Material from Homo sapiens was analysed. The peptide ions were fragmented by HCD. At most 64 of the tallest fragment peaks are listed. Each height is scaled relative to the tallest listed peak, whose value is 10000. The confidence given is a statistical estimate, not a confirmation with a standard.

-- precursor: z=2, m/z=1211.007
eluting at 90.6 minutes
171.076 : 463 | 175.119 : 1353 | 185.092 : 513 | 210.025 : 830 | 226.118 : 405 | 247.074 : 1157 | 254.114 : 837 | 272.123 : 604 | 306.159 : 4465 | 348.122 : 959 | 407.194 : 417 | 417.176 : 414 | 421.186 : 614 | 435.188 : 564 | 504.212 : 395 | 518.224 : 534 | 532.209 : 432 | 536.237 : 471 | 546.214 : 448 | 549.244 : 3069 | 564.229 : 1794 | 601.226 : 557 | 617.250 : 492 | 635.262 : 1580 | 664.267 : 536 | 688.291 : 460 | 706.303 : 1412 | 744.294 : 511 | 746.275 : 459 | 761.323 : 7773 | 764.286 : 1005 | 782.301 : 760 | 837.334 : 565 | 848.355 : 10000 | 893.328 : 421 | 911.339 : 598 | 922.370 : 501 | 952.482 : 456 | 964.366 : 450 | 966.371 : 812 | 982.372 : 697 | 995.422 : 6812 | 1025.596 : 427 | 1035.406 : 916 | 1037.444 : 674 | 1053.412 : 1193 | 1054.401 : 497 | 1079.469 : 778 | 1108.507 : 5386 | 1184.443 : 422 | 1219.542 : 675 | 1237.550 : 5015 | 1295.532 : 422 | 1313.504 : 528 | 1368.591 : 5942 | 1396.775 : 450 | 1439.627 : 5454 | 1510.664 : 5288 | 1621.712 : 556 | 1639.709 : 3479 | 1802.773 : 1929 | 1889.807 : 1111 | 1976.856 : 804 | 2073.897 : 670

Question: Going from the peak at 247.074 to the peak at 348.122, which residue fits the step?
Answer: Peak-to-peak difference 101.048; matches threonine (T), residue mass 101.048.

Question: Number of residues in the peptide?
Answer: It has 21 residues.

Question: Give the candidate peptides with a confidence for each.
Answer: MDTPSSYEAAMELFSPDQDMR - 0.99

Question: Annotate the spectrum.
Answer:
y1+: 175.12
y2+: 306.16
y3+: 421.19
y4+: 549.24
y5+: 664.27
y6+: 761.32
y7+: 848.36
y8+: 995.42
y9+: 1108.51
y10+: 1237.55
y11+: 1368.59
y12+: 1439.63
y13+: 1510.66
y14+: 1639.71
y15+: 1802.77
y16+: 1889.81
y18+: 2073.90
y18++: 1037.44
b2+: 247.07
b3+: 348.12
b5+: 532.21
b7+: 782.30
b8+: 911.34
b9+: 982.37
b10+: 1053.41
b12+: 1313.50
y6-NH3+: 744.29
y10-H2O+: 1219.54
b6-H2O+: 601.23
b7-H2O+: 764.29
b8-H2O+: 893.33
b9-H2O+: 964.37
b10-H2O+: 1035.41
a5+: 504.21
int(PS): 185.09
int(PSS-H2O): 254.11
int(PSS): 272.12
int(PSSY): 435.19
int(PSSYE): 564.23
int(PSSYEA): 635.26

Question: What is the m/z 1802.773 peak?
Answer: At m/z 1802.773: y15+, corresponding to the last 15 residues (YEAAMELFSPDQDMR), charge 1+.

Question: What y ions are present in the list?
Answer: y1, y2, y3, y4, y5, y6, y7, y8, y9, y10, y11, y12, y13, y14, y15, y16 and y18.